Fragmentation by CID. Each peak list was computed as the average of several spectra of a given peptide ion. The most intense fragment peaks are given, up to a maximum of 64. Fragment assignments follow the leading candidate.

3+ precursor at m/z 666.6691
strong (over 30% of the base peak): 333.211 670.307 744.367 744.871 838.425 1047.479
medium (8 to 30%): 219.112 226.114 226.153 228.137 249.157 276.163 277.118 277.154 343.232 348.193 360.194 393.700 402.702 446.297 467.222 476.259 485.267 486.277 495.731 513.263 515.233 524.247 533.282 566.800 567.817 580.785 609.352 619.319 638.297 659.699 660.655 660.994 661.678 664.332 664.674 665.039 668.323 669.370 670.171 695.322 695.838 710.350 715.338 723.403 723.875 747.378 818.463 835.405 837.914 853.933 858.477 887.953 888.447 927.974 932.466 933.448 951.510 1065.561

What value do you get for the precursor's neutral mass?
Result 1996.985 Da; calc: (m/z − 1.00728) × 3.

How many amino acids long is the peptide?
A total of 19 residues.

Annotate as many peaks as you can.
m/z 228.137: int(GGI)
m/z 249.157: int(YL-CO)
m/z 277.154: int(YL)
m/z 333.211: y3+
m/z 393.700: b8-H2O++
m/z 402.702: b8++
m/z 446.297: y4+
m/z 467.222: b9++
m/z 476.259: y8++
m/z 495.731: b10++
m/z 515.233: b11-H2O++
m/z 524.247: b11++
m/z 533.282: y10++
m/z 580.785: b12++
m/z 609.352: y5+
m/z 638.297: b13++
m/z 660.655: p-H2O+++
m/z 660.994: p-NH3+++
m/z 695.322: b14++
m/z 723.403: y6+
m/z 747.378: b7+
m/z 838.425: y7+
m/z 853.933: y16++
m/z 933.448: b9+
m/z 951.510: y8+
m/z 1047.479: b11+
m/z 1065.561: y10+

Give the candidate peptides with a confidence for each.
SGFGRELGEGGIDNYLSVK
Estimated confidence: secure

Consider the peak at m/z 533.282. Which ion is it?
The ion y10++ accounts for m/z 533.282: the last 10 residues (GGIDNYLSVK), charge 2+.